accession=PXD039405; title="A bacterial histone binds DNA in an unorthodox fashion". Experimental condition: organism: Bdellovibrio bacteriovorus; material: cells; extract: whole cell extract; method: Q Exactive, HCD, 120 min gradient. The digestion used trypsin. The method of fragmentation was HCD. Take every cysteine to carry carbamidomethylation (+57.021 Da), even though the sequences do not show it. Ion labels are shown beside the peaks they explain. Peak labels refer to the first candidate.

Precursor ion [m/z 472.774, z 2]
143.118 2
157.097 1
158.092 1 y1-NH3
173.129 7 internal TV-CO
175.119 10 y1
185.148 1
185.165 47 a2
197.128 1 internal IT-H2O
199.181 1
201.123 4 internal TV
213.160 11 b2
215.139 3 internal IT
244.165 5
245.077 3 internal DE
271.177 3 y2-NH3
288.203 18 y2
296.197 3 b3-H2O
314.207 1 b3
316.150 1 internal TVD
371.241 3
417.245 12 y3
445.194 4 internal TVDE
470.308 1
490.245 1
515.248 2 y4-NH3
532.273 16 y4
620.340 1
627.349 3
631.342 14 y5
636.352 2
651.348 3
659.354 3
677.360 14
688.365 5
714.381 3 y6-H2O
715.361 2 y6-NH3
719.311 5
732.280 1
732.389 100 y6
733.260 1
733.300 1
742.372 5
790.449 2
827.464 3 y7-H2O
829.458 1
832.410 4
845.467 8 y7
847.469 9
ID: VITVDEIR
Estimated confidence: 0.99
Modified residues: none | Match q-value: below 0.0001 | Order not fixed by the main ion series: none
Looks chimeric with: VGIGTFQPK (2+), giving b2 157.10, y2 244.17, y5 620.34, y6 677.36, y7 790.45, y8 847.47